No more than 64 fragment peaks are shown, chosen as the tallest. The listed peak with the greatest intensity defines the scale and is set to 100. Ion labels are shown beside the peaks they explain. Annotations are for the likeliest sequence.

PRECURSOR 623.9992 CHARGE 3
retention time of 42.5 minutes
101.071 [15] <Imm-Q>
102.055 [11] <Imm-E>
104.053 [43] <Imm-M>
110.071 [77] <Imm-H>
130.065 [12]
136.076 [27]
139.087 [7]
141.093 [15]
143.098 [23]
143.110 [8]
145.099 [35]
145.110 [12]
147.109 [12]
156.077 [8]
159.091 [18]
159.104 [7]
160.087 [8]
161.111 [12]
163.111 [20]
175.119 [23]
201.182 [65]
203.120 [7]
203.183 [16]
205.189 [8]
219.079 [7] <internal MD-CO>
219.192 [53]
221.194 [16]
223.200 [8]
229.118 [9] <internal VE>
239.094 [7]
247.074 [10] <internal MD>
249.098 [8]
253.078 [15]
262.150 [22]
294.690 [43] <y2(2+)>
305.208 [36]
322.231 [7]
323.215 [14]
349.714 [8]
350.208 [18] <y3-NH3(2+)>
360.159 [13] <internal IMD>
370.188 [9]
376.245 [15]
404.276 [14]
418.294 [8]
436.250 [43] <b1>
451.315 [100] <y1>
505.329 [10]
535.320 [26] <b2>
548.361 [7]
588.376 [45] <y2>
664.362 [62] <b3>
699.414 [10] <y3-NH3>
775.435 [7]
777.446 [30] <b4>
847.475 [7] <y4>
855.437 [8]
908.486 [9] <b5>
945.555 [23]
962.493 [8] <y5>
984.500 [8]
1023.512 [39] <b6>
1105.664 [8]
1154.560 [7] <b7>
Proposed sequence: (+304.21)-MVEIMDMQHK(+304.21)
Assignment confidence: 99%
Mods: an iTRAQ 8-plex tag on the N-terminus and an iTRAQ 8-plex tag on K10
Formula: C66[13C]14H136N20[15N]2O22S3
Explained intensity: 49%
Bonds covered: 9 of 9
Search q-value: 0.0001
Protein: T-complex protein 1 subunit zeta (C7M84_002812, A0A423TPV2)
Residues: 425-434
Taxon: Penaeus vannamei
Order taken from the database: none

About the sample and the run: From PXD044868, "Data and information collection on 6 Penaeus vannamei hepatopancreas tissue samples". Sampled organism(s): Penaeus vannamei. Sample conditions: material: hepatopancreas; treatment: white spot syndrome virus infection; time: 12 h post infection. The proteins had been digested by trypsin. Acquisition instrument: Q Exactive HF.